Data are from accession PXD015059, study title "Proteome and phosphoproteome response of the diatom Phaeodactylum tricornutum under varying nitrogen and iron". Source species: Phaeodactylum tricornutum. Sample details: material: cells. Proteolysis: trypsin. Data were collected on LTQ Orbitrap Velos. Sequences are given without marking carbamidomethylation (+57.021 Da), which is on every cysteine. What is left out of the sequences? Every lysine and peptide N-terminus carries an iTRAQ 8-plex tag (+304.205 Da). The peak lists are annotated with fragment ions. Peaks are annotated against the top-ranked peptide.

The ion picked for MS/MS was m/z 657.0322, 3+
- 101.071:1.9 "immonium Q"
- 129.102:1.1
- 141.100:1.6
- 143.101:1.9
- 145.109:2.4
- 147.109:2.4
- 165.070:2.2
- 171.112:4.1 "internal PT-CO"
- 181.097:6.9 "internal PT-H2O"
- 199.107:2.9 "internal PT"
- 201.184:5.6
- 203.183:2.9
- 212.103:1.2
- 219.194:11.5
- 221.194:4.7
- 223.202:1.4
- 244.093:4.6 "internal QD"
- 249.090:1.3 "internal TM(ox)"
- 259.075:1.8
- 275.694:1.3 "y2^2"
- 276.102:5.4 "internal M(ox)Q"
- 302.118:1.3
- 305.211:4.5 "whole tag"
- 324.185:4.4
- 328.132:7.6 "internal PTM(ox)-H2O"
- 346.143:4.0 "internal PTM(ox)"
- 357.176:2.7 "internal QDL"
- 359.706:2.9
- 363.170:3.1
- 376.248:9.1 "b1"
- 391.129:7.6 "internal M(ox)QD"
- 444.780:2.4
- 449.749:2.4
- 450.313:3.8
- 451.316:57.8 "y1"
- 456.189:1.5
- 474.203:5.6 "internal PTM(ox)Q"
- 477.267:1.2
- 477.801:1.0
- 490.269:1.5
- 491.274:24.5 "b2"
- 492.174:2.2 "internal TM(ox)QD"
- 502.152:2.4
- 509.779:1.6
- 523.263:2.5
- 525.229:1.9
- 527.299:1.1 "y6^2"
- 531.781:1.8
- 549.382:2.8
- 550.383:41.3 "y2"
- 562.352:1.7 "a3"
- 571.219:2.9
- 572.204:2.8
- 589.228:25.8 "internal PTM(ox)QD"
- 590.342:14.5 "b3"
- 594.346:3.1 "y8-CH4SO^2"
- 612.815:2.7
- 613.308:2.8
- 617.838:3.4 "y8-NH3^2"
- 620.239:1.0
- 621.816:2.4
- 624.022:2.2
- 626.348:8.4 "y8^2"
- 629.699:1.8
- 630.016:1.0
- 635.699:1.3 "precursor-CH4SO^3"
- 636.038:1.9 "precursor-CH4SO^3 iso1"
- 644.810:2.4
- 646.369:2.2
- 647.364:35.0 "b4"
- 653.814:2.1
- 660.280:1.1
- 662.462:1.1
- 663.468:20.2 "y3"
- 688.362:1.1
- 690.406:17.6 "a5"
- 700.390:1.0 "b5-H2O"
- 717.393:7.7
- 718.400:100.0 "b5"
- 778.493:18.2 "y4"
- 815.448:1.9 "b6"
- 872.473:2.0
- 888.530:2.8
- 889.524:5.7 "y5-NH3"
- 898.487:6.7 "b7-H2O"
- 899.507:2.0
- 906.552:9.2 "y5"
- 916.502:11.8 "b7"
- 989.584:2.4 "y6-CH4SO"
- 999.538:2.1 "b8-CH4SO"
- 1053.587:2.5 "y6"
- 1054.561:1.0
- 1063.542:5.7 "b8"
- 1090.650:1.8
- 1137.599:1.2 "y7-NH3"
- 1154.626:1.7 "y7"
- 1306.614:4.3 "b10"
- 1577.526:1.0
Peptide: ADVGAPTM(ox)QDLVK
Assignment confidence: 0.99
PTMs: oxidation on M8; Chemical formula: C71[13C]14H145N21[15N]2O27S; Precursor mass error: -3.2 ppm; Backbone bonds with an ion: 12 of 12; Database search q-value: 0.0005; Order taken from the database: none